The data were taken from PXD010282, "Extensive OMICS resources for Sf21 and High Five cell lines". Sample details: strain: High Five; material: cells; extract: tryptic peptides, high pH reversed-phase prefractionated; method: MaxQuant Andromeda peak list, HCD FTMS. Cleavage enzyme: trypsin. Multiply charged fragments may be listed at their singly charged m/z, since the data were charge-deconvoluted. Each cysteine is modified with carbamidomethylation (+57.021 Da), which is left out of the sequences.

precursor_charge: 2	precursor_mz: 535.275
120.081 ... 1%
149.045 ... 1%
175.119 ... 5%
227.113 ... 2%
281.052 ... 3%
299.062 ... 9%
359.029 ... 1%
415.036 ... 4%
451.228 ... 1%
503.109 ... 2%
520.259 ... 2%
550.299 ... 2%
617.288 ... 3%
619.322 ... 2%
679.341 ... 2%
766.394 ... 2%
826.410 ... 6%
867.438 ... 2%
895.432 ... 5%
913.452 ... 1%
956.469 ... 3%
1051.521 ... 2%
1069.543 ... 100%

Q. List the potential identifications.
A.
- SRFEVFER | 0.99

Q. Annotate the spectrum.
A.
- 1069.54: precursor
- 826.41: y6
- 895.43: b7
- 175.12: y1
- 227.11: b2-NH3
- 619.32: b5
- 766.39: b6
- 867.44: a7
- 679.34: y5
- 550.30: y4
- 451.23: y3
- 120.08: immonium F

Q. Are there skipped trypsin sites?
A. 1, namely after R2.